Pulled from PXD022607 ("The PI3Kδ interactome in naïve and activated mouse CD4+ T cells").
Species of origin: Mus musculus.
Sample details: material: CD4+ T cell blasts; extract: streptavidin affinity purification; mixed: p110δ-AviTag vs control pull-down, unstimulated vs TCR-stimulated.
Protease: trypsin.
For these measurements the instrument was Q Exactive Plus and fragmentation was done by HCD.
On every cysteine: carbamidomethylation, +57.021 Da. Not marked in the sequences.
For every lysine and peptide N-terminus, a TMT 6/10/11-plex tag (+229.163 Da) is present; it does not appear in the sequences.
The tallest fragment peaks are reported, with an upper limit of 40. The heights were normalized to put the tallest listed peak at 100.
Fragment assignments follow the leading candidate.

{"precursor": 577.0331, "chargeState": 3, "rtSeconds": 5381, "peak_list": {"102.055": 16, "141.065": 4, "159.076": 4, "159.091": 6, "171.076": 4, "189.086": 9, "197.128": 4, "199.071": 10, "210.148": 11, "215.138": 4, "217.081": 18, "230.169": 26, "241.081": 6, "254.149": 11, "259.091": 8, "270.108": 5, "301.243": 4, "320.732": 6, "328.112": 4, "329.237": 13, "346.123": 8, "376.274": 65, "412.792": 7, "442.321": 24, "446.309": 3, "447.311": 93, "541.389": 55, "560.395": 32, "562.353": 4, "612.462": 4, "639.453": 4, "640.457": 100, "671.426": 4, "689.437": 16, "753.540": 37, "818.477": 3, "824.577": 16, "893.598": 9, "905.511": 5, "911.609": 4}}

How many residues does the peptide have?
12 residues in total.

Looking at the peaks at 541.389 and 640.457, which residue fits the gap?
The distance between the peaks is 99.068, which fits the residue mass of valine (V), 99.068.

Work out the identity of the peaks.
640.457 b4, 447.311 y2, 376.274 y1, 541.389 b3, 753.540 b5, 560.395 y3, 230.169 intact tag, 442.321 b2, 217.081 SE internal, 824.577 b6, 689.437 y4, 102.055 E immonium, 329.237 b1, 199.071 SE-H2O internal, 189.086 SE-CO internal, 893.598 b7-H2O, 259.091 EE internal, 346.123 SEE internal, 241.081 EE-H2O internal, 905.511 y6, 141.065 AS-H2O internal, 671.426 y4-H2O, 301.243 a1, 159.076 AS internal, 911.609 b7, 328.112 SEE-H2O internal, 612.462 a4, 818.477 y5

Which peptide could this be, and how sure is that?
VLVVLASEELAK
Certainty: near certain, 99%